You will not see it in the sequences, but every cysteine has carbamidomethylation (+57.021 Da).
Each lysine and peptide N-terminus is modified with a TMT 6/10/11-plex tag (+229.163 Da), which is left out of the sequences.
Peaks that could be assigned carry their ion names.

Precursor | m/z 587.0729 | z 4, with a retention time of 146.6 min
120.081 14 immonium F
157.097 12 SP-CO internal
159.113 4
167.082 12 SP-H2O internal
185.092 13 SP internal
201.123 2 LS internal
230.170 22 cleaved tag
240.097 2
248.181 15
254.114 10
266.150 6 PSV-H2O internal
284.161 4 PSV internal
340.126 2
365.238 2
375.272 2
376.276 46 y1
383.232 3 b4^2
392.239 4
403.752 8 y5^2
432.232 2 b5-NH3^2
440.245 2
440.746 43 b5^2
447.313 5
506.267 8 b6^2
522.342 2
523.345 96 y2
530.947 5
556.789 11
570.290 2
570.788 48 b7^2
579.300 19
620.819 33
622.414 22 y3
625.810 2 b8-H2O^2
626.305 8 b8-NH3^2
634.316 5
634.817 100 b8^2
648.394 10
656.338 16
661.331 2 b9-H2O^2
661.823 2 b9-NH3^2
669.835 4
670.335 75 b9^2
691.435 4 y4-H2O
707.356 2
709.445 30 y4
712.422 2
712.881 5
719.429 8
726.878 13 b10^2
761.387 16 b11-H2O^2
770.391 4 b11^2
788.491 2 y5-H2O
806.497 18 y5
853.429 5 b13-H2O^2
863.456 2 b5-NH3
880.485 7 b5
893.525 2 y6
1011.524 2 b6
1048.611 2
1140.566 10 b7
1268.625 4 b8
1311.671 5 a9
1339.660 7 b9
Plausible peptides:
#1 HRLEDMEQALSPSVFK: near certain, 99%
Chemical formula: C98[13C]8H171N25[15N]2O30S
Monoisotopic mass: 2344.2615 Da
Precursor error: +0.4 ppm
Share of listed intensity explained: 80%
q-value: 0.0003
Source protein: Plasma protease C1 inhibitor (SERPING1, P05155)
Species: Homo sapiens

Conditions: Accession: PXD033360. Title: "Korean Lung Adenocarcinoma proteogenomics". Sample: Homo sapiens. Sample details: material: lung tissue; clinical group: never-smoker lung adenocarcinoma without EGFR or ALK alteration; extract: tryptic peptides, high-pH reversed-phase fraction, global proteome; fraction: 22. Enzyme used for proteolysis: trypsin. Fragment spectra were generated by HCD and measured on Q Exactive.